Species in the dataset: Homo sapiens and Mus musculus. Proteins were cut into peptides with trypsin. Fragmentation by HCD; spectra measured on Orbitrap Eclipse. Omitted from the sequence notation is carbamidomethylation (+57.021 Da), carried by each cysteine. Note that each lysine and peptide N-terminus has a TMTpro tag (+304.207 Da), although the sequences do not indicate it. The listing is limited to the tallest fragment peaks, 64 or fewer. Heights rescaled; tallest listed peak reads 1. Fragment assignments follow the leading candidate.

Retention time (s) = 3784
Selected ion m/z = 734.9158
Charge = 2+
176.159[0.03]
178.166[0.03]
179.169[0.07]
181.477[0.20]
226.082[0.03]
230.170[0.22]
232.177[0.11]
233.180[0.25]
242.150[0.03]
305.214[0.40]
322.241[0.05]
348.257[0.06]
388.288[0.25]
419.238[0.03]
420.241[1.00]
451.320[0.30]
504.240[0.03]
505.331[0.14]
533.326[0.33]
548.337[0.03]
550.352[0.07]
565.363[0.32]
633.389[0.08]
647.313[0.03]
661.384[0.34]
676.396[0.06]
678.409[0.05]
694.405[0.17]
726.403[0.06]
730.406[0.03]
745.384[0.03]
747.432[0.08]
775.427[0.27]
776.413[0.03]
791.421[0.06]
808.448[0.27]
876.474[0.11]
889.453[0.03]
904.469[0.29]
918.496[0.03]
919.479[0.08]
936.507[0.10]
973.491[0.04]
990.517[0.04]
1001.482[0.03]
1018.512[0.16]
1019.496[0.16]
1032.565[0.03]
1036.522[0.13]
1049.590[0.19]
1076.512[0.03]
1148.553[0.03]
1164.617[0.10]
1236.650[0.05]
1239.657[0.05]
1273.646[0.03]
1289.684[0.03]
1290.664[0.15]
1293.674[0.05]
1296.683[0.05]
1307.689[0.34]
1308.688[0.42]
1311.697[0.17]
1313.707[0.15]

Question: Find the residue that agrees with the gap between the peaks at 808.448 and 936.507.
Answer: The gap is 128.059, which matches glutamine (Q), residue mass 128.059.

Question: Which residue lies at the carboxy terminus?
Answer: Lysine (K)

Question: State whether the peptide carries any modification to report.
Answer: No modification to report.

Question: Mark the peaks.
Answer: int LQ (242.150), tag ion (305.214), b1 (420.241), y1 (451.320), a2 (505.331), b2 (533.326), y2-NH3 (548.337), y2 (565.363), a3 (633.389), b3 (661.384), y3-H2O (676.396), y3 (694.405), precursor-NH3^2 (726.403), a4 (747.432), b4 (775.427), y4-NH3 (791.421), y4 (808.448), a5 (876.474), b5 (904.469), y5-H2O (918.496), y5-NH3 (919.479), y5 (936.507), a6 (990.517), b6-NH3 (1001.482), b6 (1018.512), y6-NH3 (1032.565), y6 (1049.590)

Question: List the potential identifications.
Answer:
1. DLQNENK: 0.99